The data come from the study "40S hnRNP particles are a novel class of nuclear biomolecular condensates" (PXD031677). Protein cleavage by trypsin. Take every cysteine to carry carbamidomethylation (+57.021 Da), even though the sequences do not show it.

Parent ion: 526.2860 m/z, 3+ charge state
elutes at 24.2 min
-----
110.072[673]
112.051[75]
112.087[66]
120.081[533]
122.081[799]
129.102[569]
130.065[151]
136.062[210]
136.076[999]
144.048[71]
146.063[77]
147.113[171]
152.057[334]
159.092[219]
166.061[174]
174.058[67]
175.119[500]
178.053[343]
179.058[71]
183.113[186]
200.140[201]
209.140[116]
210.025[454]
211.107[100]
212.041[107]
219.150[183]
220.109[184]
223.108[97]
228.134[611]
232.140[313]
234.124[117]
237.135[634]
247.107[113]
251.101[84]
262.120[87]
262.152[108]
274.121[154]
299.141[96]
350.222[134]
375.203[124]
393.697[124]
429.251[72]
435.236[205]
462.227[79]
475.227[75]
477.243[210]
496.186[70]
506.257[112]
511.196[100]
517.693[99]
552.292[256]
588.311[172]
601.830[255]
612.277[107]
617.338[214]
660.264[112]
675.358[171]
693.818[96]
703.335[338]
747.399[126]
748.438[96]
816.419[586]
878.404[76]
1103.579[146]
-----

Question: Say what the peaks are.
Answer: 147.113 y1 +K, 506.257 y5, 747.399 y7 +LQ, 1103.579 y11, 552.292 y11^2, 601.830 y12^2 +V, 675.358 y13^2 +F, 228.134 b2 +IN, 375.203 b3 +F, 588.311 b6 +VGG, 129.102 y1-H2O, 429.251 y8-H2O^2, 211.107 b2-NH3, 200.140 a2, 120.081 immonium F

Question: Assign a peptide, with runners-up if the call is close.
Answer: INFVGGNKLQSTGNK
Match probability: 99%